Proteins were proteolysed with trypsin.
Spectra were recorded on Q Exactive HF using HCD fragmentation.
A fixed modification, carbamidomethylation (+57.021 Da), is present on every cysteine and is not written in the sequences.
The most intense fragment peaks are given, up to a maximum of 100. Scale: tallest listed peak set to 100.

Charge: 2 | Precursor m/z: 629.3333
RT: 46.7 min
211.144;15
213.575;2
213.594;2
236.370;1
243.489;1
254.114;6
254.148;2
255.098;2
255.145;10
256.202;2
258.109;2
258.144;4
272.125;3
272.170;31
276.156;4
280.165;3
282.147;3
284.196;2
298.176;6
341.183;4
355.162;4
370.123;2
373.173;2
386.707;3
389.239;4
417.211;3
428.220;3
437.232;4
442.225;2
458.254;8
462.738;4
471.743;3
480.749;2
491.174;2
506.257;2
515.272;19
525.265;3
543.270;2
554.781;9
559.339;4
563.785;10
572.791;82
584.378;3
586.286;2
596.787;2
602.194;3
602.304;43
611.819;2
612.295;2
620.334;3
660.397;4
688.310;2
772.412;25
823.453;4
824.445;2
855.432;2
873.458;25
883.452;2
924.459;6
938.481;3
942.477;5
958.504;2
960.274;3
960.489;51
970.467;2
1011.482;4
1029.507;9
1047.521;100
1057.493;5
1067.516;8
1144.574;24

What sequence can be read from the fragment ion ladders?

Precursor (2+) at m/z 629.3333: neutral mass 1256.652 Da.

We read the y series from the C-terminus, starting from water plus a proton (19.018):
y2 272.170: +253.152 = maybe P + R; order not shown
y3 458.254: +186.084 = W
y4 515.272: +57.018 = G
y5 602.304: +87.032 = S
y? 772.412: +170.108 = maybe A + V, or G + L/I; order not shown
y? 873.458: +101.046 = T
y? 960.489: +87.031 = S
y? 1047.521: +87.032 = S
y? 1144.574: +97.053 = P
Subtract the last y ion from the whole peptide (MH+): 113.09 = L/I

We read the b series from the N-terminus, starting from a proton (1.007):
b2 211.144: +210.137 = maybe L/I + P; order not shown
b3 298.176: +87.032 = S

Together the steps give LPSST[gap 170.108]SGW[gap 253.152], with each open stretch written as its mass. I and L are not distinguished.

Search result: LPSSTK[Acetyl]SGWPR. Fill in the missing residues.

170.108 Da is K[Acetyl], whose residues add up to 170.106.
253.152 Da is PR, whose residues add up to 253.154.
Total: 1256.651 Da calculated, 1256.652 Da from the precursor.

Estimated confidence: 99%
Peak assignments: y2 272.17; y3 458.25; y4 515.27; y5 602.30; y6 772.41; y6²⁺ 386.71; y7 873.46; y7²⁺ 437.23; y8 960.49; y8²⁺ 480.75; y9 1047.52; y10 1144.57; y10²⁺ 572.79; b2 211.14; b3 298.18; y2-NH3 255.15; y8-H2O 942.48; y8-H2O²⁺ 471.74; y9-H2O 1029.51; y10-H2O²⁺ 563.79; b3-H2O 280.17; PSS-H2O internal 254.11; K[Acetyl]S internal 258.14; PSS internal 272.13; PSST internal 373.17